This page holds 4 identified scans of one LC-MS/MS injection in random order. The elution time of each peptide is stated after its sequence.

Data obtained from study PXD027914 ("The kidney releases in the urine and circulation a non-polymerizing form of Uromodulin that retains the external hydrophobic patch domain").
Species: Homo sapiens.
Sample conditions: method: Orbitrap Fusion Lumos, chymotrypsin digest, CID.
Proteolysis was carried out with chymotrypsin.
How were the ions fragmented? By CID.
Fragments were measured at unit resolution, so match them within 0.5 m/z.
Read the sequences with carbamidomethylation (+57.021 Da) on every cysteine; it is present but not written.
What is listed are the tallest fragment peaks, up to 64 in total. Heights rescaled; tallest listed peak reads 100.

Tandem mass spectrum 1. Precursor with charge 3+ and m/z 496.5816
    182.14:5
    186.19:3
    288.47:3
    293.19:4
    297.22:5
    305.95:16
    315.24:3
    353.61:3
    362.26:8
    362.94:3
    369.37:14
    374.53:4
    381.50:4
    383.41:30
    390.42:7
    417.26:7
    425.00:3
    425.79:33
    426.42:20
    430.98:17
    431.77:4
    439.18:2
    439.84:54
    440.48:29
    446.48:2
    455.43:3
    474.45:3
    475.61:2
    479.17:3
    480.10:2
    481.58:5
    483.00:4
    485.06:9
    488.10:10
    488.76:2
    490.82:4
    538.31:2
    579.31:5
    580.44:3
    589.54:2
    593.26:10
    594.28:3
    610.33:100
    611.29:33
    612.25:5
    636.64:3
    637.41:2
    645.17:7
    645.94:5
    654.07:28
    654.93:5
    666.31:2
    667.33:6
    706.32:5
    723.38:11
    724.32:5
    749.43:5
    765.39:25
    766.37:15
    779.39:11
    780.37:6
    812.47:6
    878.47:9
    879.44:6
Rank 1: VVHQDWLNGKEY (near certain)
Peak identities: 182.14 y1; 305.95 y5²⁺; 362.26 y6²⁺; 383.41 b6²⁺; 430.98 b7-H2O²⁺ or y10³⁺; 439.18 y3; 439.84 b7²⁺; 455.43 y7²⁺; 488.10 b8-H2O²⁺ or b8-NH3²⁺; 579.31 b5; 593.26 y5-NH3; 594.28 y5-NH3 M+1; 610.33 y5; 611.29 y5 M+1; 654.07 b11²⁺; 723.38 y6; 724.32 y6 M+1; 765.39 b6; 766.37 b6 M+1; 878.47 b7; 879.44 b7 M+1
Retention time: 41.4 min

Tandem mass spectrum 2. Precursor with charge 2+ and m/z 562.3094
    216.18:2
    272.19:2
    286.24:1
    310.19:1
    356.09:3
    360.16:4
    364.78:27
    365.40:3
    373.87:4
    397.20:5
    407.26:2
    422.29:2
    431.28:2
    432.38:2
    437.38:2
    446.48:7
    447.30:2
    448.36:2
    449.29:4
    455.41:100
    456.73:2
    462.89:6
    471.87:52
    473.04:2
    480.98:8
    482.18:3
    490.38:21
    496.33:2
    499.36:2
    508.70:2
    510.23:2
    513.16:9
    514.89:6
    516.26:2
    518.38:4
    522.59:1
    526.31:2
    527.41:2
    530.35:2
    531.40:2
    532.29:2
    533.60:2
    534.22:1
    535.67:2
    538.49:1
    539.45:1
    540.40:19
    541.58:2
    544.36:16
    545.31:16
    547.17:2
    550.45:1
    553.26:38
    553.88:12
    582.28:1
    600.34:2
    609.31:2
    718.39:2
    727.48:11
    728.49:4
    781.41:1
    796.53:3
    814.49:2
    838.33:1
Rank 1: VDKRVESKY (near certain)
Peak identities: 397.20 y3; 455.41 y7²⁺; 471.87 b8²⁺; 513.16 y8²⁺; 553.26 precursor-H2O²⁺; 727.48 b6; 728.49 b6 M+1; 796.53 b7-H2O
Retention time: 15.3 min

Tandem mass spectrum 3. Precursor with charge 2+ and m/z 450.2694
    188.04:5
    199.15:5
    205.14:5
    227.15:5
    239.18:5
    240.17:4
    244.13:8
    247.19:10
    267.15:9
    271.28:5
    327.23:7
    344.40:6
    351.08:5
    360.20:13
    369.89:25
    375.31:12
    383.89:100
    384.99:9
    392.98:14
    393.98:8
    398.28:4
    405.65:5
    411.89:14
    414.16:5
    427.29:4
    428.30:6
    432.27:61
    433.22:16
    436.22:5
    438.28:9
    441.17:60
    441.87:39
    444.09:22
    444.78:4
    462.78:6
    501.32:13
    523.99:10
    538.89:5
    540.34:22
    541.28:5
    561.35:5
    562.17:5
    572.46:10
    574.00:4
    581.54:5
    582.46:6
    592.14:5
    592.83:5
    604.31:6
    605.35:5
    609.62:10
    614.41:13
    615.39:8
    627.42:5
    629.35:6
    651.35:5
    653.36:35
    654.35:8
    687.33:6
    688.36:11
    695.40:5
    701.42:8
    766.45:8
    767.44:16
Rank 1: NRLGVLID (near certain)
Peak identities: 247.19 y2; 360.20 y3; 383.89 b7²⁺ or b3; 540.34 b5; 541.28 b5 M+1; 629.35 y6; 653.36 b6; 654.35 b6 M+1; 766.45 b7; 767.44 y7-H2O
Retention time: 50.1 min

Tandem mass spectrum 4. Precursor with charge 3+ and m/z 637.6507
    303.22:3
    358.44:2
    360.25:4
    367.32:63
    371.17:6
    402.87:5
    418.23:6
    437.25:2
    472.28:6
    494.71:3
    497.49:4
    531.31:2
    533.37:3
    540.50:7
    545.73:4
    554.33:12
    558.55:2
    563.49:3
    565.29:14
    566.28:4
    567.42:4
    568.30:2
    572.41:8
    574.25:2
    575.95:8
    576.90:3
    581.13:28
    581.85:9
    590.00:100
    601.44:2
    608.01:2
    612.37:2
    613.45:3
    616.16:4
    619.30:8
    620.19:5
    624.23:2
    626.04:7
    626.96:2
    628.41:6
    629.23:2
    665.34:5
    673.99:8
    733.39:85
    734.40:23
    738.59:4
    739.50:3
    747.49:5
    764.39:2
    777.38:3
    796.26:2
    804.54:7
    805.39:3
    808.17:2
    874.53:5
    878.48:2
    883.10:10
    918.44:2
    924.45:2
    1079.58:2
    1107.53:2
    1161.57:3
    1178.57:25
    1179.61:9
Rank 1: VLHVTDVNDNAPAFDRQ (near certain)
Peak identities: 303.22 y2; 367.32 y6²⁺; 418.23 y3; 497.49 b9²⁺; 554.33 b10²⁺; 565.29 y4; 566.28 y4 M+1; 574.25 y10²⁺; 581.13 b11-H2O²⁺ or b11-NH3²⁺; 590.00 b11²⁺; 619.30 y5-NH3; 665.34 b6; 673.99 b13²⁺; 733.39 y6; 734.40 y6 M+1; 764.39 b7; 804.54 y7; 805.39 y7 M+1; 878.48 b8; 883.10 b16²⁺; 918.44 y8; 1107.53 b10; 1161.57 b11-NH3; 1178.57 b11; 1179.61 b11 M+1
Retention time: 51.5 min